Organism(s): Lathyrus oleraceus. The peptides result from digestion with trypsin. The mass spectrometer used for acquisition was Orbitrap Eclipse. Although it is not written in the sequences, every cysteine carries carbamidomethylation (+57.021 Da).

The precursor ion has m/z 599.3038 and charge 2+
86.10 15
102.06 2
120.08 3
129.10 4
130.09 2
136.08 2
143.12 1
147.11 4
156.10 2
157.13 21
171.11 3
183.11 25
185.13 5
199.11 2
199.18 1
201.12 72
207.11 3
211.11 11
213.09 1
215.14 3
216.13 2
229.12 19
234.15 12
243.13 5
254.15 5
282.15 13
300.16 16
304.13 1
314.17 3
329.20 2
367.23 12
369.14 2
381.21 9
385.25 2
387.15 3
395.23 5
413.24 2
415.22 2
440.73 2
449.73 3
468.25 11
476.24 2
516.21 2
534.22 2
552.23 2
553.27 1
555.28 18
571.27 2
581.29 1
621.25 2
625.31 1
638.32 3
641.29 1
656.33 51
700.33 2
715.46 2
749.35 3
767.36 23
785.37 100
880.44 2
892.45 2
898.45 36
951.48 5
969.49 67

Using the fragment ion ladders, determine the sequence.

Neutral precursor mass: 1196.593 Da, from m/z 599.3038 at charge 2+.

y series, reading in from the C-terminus, initial value water plus a proton (19.018):
y1 147.11: +128.09 = K
y2 234.15: +87.04 = S
y3 381.21: +147.06 = F
y4 468.25: +87.04 = S
y5 555.28: +87.03 = S
y6 656.33: +101.05 = T
y7 785.37: +129.04 = E
y8 898.45: +113.08 = L/I
y9 969.49: +71.04 = A
From the final y ion to the full peptide (MH+): 228.11 = a gap (could be D + L/I, or E + V, or M + P, in either order)

Start at 1.007 (a proton) and follow the b series from the N-terminus:
b2 229.12: +228.11 = a gap (could be D + L/I, or E + V, or M + P, in either order)
b3 300.16: +71.04 = A
b4 413.24: +113.08 = L/I

Partial sequence: [gap 228.11]ALETSSFSK. Leu and Ile weigh the same, so both are written L.

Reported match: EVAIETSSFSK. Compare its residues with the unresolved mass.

The gap of 228.11 is EV, calculated 228.111.
The peptide's calculated mass is 1196.592 Da.

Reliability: near certain, 99%
Fragment matches:
L/I immonium: 86.10
a1: 102.06
F immonium: 120.08
y1-H2O: 129.10
y1-NH3: 130.09
VA-CO internal: 143.12
y1: 147.11
AI-CO internal: 157.13
VA internal: 171.11
AI internal: 185.13
a2: 201.12
b2-H2O: 211.11
IE-CO internal: 215.14
y2-H2O: 216.13
b2: 229.12
y2: 234.15
IE internal: 243.13
b3-H2O: 282.15
b3: 300.16
AIE internal: 314.17
y3: 381.21
a4: 385.25
b4-H2O: 395.23
b4: 413.24
AIET internal: 415.22
y8-H2O^2: 440.73
y8^2: 449.73
y4: 468.25
y9-H2O^2: 476.24
y5: 555.28
y6-H2O: 638.32
y6: 656.33
y7-H2O: 767.36
y7: 785.37
y8-H2O: 880.44
y8: 898.45
y9-H2O: 951.48
y9: 969.49